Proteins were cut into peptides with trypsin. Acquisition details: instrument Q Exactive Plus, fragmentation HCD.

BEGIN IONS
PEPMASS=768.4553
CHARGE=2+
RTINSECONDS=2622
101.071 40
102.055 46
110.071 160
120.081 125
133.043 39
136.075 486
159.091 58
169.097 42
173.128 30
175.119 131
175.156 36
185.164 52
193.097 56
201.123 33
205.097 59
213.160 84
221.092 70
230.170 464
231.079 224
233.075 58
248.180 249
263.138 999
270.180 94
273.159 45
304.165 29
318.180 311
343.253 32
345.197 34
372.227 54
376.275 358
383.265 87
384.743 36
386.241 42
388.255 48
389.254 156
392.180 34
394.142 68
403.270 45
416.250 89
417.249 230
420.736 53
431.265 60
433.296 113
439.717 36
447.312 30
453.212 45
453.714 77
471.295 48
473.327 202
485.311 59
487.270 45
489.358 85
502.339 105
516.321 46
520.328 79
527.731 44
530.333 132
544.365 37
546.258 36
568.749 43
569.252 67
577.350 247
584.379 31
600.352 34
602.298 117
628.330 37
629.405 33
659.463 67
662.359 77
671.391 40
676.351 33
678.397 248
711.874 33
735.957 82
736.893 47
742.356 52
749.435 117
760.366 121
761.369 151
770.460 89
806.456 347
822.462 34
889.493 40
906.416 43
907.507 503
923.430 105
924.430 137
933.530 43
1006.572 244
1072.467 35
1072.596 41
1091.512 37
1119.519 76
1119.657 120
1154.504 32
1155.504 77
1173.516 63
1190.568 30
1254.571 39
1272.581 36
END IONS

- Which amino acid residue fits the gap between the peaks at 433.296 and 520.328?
  A difference of 87.032 is observed; it matches serine (S), residue mass 87.032.

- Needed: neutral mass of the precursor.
  By the relation M = (m/z − 1.00728) × 2, M is 1534.896 Da.

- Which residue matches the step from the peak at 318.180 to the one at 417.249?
  The match is valine (V): gap 99.069, residue mass 99.068.

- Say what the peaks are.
  - y1 +K(+229.16), 376.275
- y2 +G, 433.296
- y3 +S, 520.328
- y4 +G, 577.350
- y5 +T, 678.397
- y6 +A, 749.435
- y7 +G, 806.456
- y8 +T, 907.507
- y9 +V, 1006.572
- y10 +L, 1119.657
- b2 +FG, 205.097
- b3 +L, 318.180
- b4 +V, 417.249
- b5 +L, 530.333
- b6 +V, 629.405
- y8-18, 889.493
- a4, 389.254
- a5, 502.339
- GLV internal, 270.180
- GLVL internal, 383.265
- Imm-F, 120.081
- whole tag, 230.170

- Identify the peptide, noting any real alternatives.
  FGLVLVTGATGSGK(+229.16) (confidence 99%)

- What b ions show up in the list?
  b2, b3, b4, b5 and b6.

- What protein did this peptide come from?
  PilT/PilU family type 4a pilus ATPase (DQK91_14980, A0A6P1ZDQ2), residues 134 to 147.